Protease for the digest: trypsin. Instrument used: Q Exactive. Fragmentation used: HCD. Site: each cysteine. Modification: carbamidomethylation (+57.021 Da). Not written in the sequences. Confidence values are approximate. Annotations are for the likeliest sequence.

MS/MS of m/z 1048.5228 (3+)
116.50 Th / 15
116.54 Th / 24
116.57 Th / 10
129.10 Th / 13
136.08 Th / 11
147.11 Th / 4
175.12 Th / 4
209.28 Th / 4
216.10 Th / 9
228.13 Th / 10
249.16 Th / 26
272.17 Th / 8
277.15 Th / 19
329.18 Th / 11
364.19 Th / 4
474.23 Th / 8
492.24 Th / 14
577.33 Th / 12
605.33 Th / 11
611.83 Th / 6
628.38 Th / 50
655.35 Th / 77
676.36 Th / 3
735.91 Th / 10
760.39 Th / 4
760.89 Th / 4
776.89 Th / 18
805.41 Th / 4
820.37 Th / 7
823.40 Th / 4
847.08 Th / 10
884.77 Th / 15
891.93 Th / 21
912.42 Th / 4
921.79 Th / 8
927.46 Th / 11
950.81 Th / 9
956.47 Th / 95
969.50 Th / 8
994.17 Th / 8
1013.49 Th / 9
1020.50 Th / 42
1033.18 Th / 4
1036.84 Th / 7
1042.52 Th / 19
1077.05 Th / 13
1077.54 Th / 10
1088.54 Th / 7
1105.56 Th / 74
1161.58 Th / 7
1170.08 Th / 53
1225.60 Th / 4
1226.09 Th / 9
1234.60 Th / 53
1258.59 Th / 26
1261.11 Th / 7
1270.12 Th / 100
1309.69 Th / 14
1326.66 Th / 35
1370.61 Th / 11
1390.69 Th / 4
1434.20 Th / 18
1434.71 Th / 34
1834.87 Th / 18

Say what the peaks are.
{"y1 +R": 175.12, "y2 +P": 272.17, "y6": 628.38, "y9 +PED": 969.50, "y11²⁺ +PR": 611.83, "y12 +S": 1309.69, "y12²⁺": 655.35, "y15²⁺ +GAD": 776.89, "y17²⁺ +TE": 891.93, "y19²⁺ +KE": 1020.50, "y20²⁺ +L": 1077.05, "y21²⁺ +G": 1105.56, "y22²⁺ +E": 1170.08, "y23²⁺ +E": 1234.60, "y24²⁺ +A": 1270.12, "y25²⁺ +L": 1326.66, "y26²⁺ +Q": 1390.69, "y26³⁺": 927.46, "y27²⁺ +S": 1434.20, "y27³⁺": 956.47, "y28³⁺ +L": 994.17, "b2 +YL": 277.15, "b3 +S": 364.19, "b4 +Q": 492.24, "b5 +L": 605.33, "b6 +A": 676.36, "b7 +E": 805.41, "b17": 1834.87, "b23²⁺": 1258.59, "y23-H2O²⁺": 1225.60, "y23-NH3²⁺": 1226.09, "y24-H2O²⁺": 1261.11, "b4-H2O": 474.23, "a2": 249.16, "a5": 577.33, "parent-H2O³⁺": 1042.52, "int(SQ)": 216.10, "int(LSQ)": 329.18, "imm Y": 136.08, "y27²⁺ isotope": 1434.71}

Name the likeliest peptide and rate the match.
YLSQLAEEGLKETEGADSPRPEDSGIVPR, almost certain